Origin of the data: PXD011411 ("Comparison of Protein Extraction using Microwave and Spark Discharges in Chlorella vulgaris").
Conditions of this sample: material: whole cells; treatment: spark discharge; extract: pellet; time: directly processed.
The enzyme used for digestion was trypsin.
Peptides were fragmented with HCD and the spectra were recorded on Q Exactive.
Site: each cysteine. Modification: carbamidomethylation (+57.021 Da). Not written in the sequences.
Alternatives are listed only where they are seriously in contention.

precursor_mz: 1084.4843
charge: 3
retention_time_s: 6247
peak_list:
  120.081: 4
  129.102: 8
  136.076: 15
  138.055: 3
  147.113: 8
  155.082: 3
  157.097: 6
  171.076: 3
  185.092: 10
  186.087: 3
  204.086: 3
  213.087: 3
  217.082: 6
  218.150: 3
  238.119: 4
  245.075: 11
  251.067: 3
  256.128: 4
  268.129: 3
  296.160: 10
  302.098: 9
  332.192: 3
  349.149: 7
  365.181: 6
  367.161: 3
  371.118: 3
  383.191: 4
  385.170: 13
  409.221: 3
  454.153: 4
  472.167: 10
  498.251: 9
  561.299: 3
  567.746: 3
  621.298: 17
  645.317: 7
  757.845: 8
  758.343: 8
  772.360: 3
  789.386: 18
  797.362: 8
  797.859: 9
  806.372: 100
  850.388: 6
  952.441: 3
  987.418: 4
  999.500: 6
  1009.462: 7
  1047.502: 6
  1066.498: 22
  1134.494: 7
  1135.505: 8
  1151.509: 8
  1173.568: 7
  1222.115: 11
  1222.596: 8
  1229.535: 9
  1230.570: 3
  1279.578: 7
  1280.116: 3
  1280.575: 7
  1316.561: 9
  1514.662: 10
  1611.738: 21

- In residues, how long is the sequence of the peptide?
  Length: 32 residues.

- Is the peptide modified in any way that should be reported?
  Modifications to report: none.

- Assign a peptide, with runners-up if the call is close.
  1. DEGSTPGTEIFYGQASPPTSYGGYGGNTQNAK | 0.99

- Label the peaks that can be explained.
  {"y1": 147.11, "y2": 218.15, "y3": 332.19, "y5": 561.30, "y8": 789.39, "y9": 952.44, "y10": 1009.46, "y11": 1066.50, "y12": 1229.54, "y13": 1316.56, "y15": 1514.66, "y15²⁺": 757.85, "y16": 1611.74, "y16²⁺": 806.37, "b2": 245.08, "b3": 302.10, "b10": 987.42, "b11": 1134.49, "y1-H2O": 129.10, "y8-NH3": 772.36, "y16-H2O²⁺": 797.36, "y16-NH3²⁺": 797.86, "b4-H2O": 371.12, "b5-H2O": 472.17, "a2": 217.08, "int. PG": 155.08, "int. SP-CO": 157.10, "int. SP": 185.09, "int. GQ": 186.09, "int. TPG-H2O": 238.12, "int. TPG": 256.13, "int. PPT": 296.16, "int. YGQ": 349.15, "int. SPPT": 383.19, "int. PGTE": 385.17, "int. PGTEI": 498.25, "imm. F": 120.08, "imm. Y": 136.08, "y15²⁺+i": 758.34, "b11+i": 1135.51}

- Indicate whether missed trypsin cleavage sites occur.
  Missed cleavages: none.

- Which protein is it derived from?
  CRAL-TRIO domain-containing protein (D9Q98_005630, A0A9D4TML1), residues 66 to 97.